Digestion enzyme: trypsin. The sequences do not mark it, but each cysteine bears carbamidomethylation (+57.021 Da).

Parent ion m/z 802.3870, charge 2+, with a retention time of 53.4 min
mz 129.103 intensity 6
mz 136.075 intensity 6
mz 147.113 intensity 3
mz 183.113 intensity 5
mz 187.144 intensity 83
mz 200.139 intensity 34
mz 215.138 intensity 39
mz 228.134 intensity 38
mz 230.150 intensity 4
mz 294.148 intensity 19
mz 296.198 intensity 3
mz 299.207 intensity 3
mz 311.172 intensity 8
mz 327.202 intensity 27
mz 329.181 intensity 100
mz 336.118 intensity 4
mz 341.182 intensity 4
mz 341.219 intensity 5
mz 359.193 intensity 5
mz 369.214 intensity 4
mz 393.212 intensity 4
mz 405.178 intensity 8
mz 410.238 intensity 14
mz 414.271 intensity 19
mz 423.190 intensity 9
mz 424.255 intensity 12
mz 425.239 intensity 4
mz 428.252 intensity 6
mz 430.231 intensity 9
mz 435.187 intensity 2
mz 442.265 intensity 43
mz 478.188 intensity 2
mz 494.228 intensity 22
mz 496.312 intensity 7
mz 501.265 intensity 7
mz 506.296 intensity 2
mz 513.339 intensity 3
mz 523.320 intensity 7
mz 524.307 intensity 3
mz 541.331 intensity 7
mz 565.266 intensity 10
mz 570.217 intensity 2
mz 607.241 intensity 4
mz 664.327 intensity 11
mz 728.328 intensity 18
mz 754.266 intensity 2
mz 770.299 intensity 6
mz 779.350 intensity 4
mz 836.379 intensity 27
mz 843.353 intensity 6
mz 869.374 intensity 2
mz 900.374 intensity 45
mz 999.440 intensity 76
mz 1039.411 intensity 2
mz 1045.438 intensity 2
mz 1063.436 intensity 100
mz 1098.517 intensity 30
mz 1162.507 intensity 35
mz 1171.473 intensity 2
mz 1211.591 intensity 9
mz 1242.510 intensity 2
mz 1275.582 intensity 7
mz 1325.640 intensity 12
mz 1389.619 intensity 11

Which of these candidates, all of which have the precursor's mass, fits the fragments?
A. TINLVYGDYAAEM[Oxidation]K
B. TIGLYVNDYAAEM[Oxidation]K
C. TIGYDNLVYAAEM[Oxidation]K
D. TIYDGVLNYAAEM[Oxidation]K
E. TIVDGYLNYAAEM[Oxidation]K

A; TINLVYGDYAAEM[Oxidation]K.

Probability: 99%
Peak annotations: 129.103 is y1-H2O, 136.075 is immonium Y, 147.113 is y1, 187.144 is a2, 200.139 is internal IN-CO, 215.138 is b2, 228.134 is internal IN, 230.150 is y2-CH4SO, 294.148 is y2, 311.172 is b3-H2O, 327.202 is internal NLV, 329.181 is b3, 336.118 is internal YGD, 341.219 is internal INL, 359.193 is y3-CH4SO, 405.178 is y3-H2O, 414.271 is a4, 423.190 is y3, 424.255 is b4-H2O, 425.239 is b4-NH3, 430.231 is y4-CH4SO, 435.187 is internal VYGD, 442.265 is b4, 494.228 is y4, 501.265 is y5-CH4SO, 513.339 is a5, 523.320 is b5-H2O, 524.307 is b5-NH3, 541.331 is b5, 565.266 is y5, 664.327 is y6-CH4SO, 728.328 is y6, 779.350 is y7-CH4SO, 836.379 is y8-CH4SO, 843.353 is y7, 900.374 is y8, 999.440 is y9-CH4SO, 1063.436 is y9, 1162.507 is y10, 1211.591 is y11-CH4SO, 1275.582 is y11, 1325.640 is y12-CH4SO